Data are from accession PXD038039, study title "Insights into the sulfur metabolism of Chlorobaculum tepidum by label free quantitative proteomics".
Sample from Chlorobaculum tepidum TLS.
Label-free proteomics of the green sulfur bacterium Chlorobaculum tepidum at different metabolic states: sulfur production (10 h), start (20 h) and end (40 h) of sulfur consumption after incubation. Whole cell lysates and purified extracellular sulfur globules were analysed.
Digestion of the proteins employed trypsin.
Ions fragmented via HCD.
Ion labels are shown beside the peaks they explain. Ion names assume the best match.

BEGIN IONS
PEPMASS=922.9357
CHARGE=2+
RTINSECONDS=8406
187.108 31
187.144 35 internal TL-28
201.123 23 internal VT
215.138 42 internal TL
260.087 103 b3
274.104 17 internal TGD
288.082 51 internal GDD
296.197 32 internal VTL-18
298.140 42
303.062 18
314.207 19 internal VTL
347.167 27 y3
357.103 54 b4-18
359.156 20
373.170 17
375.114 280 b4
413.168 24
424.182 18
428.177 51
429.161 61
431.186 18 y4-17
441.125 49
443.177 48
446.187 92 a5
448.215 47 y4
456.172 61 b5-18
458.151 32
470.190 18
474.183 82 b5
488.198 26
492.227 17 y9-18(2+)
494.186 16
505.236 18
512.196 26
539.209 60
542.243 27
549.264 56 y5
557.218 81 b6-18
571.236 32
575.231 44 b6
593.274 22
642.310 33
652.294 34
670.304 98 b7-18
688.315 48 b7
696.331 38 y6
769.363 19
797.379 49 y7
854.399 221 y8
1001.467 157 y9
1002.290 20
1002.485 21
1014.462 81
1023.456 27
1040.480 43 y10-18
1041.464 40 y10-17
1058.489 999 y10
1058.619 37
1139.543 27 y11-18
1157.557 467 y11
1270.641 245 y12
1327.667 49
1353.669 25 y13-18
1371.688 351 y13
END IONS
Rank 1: SGDDVTLVGFGTFTTGDR - almost certain, 99%
PTMs: none; Formula: C79H121N21O30; Precursor error: -1.1 ppm; Cleavages seen: 13 of 17; Protein match: DNA-binding protein HU-beta (hupB, Q8KG10); Location: 38-55; Observed mass: 1843.857 Da